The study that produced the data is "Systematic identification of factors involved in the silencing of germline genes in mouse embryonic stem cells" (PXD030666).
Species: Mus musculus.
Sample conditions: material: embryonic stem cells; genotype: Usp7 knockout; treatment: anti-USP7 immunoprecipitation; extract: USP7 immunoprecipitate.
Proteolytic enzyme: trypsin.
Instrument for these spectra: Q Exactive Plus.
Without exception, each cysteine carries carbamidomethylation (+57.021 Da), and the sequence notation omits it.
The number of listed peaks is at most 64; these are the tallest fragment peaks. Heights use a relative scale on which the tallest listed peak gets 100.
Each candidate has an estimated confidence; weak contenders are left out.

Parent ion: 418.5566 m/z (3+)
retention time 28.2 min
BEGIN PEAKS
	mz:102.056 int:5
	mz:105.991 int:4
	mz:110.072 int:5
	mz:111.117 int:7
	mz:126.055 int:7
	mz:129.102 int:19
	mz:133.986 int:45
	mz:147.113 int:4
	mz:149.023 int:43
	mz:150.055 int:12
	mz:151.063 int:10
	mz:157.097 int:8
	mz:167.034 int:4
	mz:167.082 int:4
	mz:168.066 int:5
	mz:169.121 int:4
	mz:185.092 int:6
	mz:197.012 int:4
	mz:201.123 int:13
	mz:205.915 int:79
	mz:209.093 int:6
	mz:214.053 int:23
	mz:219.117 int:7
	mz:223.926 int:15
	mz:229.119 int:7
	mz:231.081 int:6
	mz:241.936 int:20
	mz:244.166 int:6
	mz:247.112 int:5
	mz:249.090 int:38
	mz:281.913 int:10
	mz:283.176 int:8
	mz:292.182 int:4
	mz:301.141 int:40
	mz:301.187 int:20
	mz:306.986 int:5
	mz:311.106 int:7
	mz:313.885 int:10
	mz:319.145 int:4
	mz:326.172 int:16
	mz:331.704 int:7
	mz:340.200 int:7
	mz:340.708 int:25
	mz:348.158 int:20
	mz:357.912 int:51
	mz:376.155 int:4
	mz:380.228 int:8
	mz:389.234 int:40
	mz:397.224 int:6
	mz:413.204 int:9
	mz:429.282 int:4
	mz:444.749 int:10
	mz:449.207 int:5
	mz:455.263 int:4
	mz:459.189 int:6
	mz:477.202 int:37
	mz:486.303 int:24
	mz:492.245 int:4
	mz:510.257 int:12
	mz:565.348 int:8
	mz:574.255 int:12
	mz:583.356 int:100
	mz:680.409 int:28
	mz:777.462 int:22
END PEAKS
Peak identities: y(1) = 147.113, y(2) = 244.166, y(3) = 301.187, y(4) = 429.282, y(5) = 486.303, y(6) = 583.356, y(6)^2+ = 292.182, y(7) = 680.409, y(7)^2+ = 340.708, y(8) = 777.462, y(8)^2+ = 389.234, b(2) = 249.090, b(3) = 348.158, b(4) = 477.202, b(5) = 574.255, y(1)-H2O = 129.102, y(3)-H2O = 283.176, y(9)-H2O^2+ = 444.749, b(2)-CH4SO = 185.092, b(2)-H2O = 231.081, b(4)-CH4SO = 413.204, b(4)-H2O = 459.189, b(5)-CH4SO = 510.257, a(4) = 449.207, p-CH4SO^3+ = 397.224, internal VE-CO = 201.123, internal M[+15.9949]V-CO = 219.117, internal VE = 229.119, internal M[+15.9949]V = 247.112, internal VEP = 326.172, internal PGKG = 340.200, internal M[+15.9949]VE = 376.155, internal PPGK = 380.228, immonium E = 102.056
Matches:
- TM[+15.9949]VEPPPGKGPK: confident
PTMs: oxidation on M2
Elemental formula: C55H92N14O17S
Mass error: -0.5 ppm
Intensity explained: 54%
Bonds covered: 10 of 11
Protein match: Echinoderm microtubule-associated protein-like 4 (Eml4, Q3UMY5)
Protein's organism: Mus musculus
Precursor neutral mass: 1252.648 Da